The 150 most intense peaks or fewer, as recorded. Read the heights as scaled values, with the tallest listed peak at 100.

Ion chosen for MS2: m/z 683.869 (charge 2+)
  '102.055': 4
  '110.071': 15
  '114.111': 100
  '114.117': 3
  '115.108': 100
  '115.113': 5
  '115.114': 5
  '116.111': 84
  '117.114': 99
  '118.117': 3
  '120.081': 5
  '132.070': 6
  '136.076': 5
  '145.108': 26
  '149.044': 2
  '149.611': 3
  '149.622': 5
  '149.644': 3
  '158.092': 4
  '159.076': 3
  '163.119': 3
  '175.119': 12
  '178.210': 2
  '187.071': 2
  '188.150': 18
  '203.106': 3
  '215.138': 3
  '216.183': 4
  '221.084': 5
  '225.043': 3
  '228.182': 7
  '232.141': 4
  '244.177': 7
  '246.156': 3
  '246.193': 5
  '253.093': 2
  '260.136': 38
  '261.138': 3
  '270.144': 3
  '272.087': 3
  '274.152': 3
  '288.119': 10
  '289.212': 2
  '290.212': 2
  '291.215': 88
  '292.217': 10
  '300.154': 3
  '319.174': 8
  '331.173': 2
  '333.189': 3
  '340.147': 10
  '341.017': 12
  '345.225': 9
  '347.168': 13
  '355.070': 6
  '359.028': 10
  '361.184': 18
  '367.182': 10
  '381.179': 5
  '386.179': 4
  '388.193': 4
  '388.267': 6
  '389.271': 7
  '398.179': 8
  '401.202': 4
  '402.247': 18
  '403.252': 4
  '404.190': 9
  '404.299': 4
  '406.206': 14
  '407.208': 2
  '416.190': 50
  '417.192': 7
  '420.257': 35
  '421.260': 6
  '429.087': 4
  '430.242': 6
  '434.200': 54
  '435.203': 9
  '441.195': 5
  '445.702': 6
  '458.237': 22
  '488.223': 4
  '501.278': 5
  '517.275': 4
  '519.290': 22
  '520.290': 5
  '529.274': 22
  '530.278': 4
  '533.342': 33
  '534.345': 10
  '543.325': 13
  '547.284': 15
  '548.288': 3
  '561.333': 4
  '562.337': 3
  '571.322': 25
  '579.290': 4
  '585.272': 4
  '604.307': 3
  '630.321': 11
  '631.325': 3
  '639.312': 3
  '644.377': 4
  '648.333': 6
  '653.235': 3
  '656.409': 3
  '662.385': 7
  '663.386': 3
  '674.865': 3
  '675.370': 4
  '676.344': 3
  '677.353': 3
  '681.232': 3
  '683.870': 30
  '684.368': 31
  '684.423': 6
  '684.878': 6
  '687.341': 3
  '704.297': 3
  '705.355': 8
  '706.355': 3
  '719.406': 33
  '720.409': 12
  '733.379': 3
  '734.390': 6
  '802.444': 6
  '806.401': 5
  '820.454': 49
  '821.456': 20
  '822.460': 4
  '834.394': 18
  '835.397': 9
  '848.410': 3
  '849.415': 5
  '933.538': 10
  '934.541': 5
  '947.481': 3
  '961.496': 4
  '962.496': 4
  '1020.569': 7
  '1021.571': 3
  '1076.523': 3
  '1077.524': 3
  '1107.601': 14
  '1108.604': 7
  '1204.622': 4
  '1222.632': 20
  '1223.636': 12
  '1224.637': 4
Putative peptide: (+144.10)-DSSITGELEK(+144.10)
Est. probability: 99%
Also possible: none in contention
PTMs: an iTRAQ 4-plex tag on the N-terminus and an iTRAQ 4-plex tag on K10
Elemental formula: C52[13C]6H99N13[15N]2O22
Cleavages seen: 9 of 9
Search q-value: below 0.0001
Protein: Myosin-11 (Myh11, O08638)
Residues whose order the peaks leave open: none
Interpreted peaks: [(114.111, "tag reporter"), (115.108, "tag reporter"), (117.114, "tag reporter"), (291.215, "y1"), (116.111, "tag reporter"), (434.200, "b3"), (416.190, "b3-18"), (820.454, "y6"), (260.136, "b1"), (420.257, "y2"), (719.406, "y5"), (533.342, "y3"), (684.368, "p^2+ isotope"), (683.870, "p^2+"), (145.108, "intact tag"), (519.290, "a4"), (529.274, "b4-18"), (821.456, "y6 isotope"), (402.247, "y2-18"), (834.394, "b7"), (547.284, "b4"), (406.206, "a3"), (1107.601, "y9"), (347.168, "b2"), (720.409, "y5 isotope"), (630.321, "b5-18"), (534.345, "y3 isotope"), (292.217, "y1 isotope"), (288.119, "internal-TGE"), (933.538, "y7"), (835.397, "b7 isotope"), (435.203, "b3 isotope"), (319.174, "a2"), (705.355, "b6"), (1020.569, "y8"), (417.192, "b3-18 isotope"), (1108.604, "y9 isotope"), (662.385, "y4"), (421.260, "y2 isotope"), (648.333, "b5"), (802.444, "y6-18"), (934.541, "y7 isotope"), (806.401, "a7"), (115.113, "tag reporter"), (520.290, "a4 isotope"), (115.114, "tag reporter"), (232.141, "a1"), (644.377, "y4-18"), (675.370, "p-18^2+ isotope"), (102.055, "imm. E"), (401.202, "internal-ITGE"), (822.460, "y6 2nd isotope"), (530.278, "b4-18 isotope"), (403.252, "y2-18 isotope"), (159.076, "internal-TG"), (706.355, "b6 isotope"), (674.865, "p-18^2+"), (663.386, "y4 isotope"), (947.481, "b8"), (1021.571, "y8 isotope"), (1077.524, "b9 isotope"), (261.138, "b1 isotope"), (631.325, "b5-18 isotope"), (215.138, "internal-IT"), (1076.523, "b9"), (118.117, "tag reporter isotope"), (548.288, "b4 isotope"), (300.154, "internal-GEL"), (687.341, "b6-18"), (114.117, "tag reporter"), (187.071, "internal-GE"), (407.208, "a3 isotope")]

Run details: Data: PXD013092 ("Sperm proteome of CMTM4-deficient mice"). Sample origin: Mus musculus. Recorded for this sample: material: sperm; itraq mix: Cmtm4 knockout and wild type. The proteins had been digested by trypsin. The instrument used was Q Exactive.